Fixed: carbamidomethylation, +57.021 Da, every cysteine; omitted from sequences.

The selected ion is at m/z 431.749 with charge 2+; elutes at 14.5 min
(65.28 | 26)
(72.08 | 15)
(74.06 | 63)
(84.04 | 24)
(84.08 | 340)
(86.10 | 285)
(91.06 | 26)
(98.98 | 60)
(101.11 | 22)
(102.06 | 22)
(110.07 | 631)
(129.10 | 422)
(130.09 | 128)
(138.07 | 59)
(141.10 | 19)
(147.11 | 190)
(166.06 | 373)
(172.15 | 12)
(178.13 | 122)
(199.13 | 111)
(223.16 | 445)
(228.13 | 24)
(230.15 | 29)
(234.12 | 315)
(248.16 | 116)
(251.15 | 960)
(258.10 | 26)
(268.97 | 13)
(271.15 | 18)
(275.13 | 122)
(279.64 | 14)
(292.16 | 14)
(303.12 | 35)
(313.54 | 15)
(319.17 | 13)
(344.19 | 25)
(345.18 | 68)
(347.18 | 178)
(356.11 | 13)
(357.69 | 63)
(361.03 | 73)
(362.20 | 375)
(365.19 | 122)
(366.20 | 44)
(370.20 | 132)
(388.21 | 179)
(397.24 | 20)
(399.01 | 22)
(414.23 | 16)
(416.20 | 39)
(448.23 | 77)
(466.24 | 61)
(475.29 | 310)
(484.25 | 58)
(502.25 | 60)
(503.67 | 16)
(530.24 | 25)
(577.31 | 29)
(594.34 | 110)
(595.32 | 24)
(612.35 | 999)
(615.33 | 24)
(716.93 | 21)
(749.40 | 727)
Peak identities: 74.06 is imm. T; 84.08 is imm. K-NH3; 86.10 is imm. L/I; 101.11 is imm. K; 110.07 is imm. H; 129.10 is y1-H2O; 130.09 is y1-NH3; 147.11 is y1; 223.16 is a2; 228.13 is int(LN); 230.15 is y2-H2O; 248.16 is y2; 251.15 is b2; 275.13 is int(HH); 344.19 is y3-H2O; 345.18 is y3-NH3; 362.20 is y3; 365.19 is int(HLN); 366.20 is y6-H2O++; 370.20 is b3-H2O; 388.21 is b3; 466.24 is int(HLNT); 475.29 is y4; 502.25 is int(HHLN); 594.34 is y5-H2O; 595.32 is y5-NH3; 612.35 is y5; 615.33 is b5; 749.40 is y6
What it could be:
- LHHLNTK: 99%
Mods: none | Calculated monoisotopic mass: 861.4821 Da | Share of listed intensity explained: 78% | Bonds covered: 6 of 6 | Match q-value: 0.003 | Protein: Cytoplasmic filament protein A (cfpA, Q9RR47) | Location: 50-56 | Measured neutral mass: 861.483 Da | Specificity: one end was not made by the enzyme | Order not shown by the fragments: none

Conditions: The peptides come from proteins digested with trypsin. What were the spectra measured on? Q Exactive.